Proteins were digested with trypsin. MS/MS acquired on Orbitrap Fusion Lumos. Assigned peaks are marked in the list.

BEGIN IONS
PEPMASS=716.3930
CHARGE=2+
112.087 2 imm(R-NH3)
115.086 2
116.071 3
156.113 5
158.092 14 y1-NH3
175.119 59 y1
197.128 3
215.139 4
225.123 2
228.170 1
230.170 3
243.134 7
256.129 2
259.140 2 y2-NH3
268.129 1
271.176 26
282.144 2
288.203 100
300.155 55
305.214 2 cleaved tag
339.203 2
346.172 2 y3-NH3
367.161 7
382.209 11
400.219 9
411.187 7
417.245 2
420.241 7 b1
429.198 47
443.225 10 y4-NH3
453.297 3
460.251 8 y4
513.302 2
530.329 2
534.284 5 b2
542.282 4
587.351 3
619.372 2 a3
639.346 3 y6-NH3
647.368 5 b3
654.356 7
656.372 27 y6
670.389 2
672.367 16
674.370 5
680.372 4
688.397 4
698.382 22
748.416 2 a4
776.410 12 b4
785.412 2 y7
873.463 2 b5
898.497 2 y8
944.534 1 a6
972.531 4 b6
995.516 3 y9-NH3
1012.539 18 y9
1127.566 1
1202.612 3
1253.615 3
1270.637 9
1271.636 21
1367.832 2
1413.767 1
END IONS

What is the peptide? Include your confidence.
1. [+304.2071]-N[+0.9840]NLEPVPSTR: 0.99

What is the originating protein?
Villin-1 (Vil1, Q62468), residues 507 to 516.

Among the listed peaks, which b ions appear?
b1, b2, b3, b4, b5 and b6.

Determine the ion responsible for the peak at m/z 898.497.
m/z 898.497 = y8; the last 8 residues (LEPVPSTR), charge 1+.

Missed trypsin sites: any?
None.